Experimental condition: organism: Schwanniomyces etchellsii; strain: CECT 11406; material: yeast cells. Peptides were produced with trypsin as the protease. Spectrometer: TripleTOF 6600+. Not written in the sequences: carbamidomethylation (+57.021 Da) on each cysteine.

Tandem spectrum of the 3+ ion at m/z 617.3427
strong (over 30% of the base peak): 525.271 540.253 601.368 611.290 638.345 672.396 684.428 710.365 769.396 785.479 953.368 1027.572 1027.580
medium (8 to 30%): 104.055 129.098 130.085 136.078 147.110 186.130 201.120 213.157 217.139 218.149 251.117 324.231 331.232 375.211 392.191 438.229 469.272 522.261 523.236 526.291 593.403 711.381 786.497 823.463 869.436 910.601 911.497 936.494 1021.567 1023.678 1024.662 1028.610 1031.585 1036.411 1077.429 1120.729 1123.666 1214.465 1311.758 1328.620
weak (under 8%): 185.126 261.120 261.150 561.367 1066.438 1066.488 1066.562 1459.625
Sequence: TKTEIVINQLVAMFSR, 0.90
Modifications: none; Error: -3.7 ppm; Share of listed intensity explained: 25%; Bonds covered: 6 of 15; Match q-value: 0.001; Neutral mass: 1849.006 Da; Order not fixed by the main ion series: T1-V6, N8-Q9, M13-R16
Labelled peaks:
* 104.055 = imm. M
* 392.191 = y3-NH3
* 523.236 = y4-NH3
* 540.253 = y4
* 611.290 = y5
* 672.396 = b6
* 710.365 = y6
* 785.479 = b7
* 823.463 = y7
* 1027.580 = b9
Probable second peptide in the scan: LPLILPVLLDK (2+), giving b3 324.231, y6 684.428, y8 910.601, y9 1023.678, y10 1120.729